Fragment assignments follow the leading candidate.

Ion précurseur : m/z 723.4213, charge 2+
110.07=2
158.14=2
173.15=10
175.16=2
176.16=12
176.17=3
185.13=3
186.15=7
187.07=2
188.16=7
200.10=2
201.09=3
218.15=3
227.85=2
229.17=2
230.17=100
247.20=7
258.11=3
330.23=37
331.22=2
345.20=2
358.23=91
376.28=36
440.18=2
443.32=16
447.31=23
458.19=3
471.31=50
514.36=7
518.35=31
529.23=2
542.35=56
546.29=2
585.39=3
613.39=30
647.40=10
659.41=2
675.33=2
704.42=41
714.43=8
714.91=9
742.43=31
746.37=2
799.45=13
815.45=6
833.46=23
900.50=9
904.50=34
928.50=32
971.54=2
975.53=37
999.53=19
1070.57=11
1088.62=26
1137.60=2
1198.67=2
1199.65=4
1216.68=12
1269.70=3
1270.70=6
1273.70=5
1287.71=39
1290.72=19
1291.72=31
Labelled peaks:
185.13  int(LA)
187.07  int(EG)
201.09  int(AE)
230.17  tag ion
258.11  int(AEG)
330.23  a1
358.23  b1
376.28  y1
443.32  a2
447.31  y2
471.31  b2
514.36  a3
518.35  y3
542.35  b3
585.39  a4
613.39  b4
647.40  y4
704.42  y5
714.43  a5
714.91  prec-NH3++
742.43  b5
799.45  b6
815.45  y6-H2O
833.46  y6
900.50  a7
904.50  y7
928.50  b7
971.54  a8
975.53  y8
999.53  b8
1070.57  b9
1088.62  y9
Assignment: (+229.16)-QLAAEGEAAK(+229.16)
Probability correct: 99%
Mods: a TMT 6/10/11-plex tag on the N-terminus and a TMT 6/10/11-plex tag on K10
Theoretical neutral mass: 1444.8291 Da
Precursor mass error: -0.8 ppm
Cleavages seen: 9 of 9
Taxon: Drosophila melanogaster
Precursor neutral mass: 1444.828 Da
Residues the ladder does not order: none

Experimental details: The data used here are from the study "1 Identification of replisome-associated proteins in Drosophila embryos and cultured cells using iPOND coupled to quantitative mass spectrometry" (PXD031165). Source organism: Drosophila melanogaster. Cleaved with trypsin. Fragmentation used: HCD.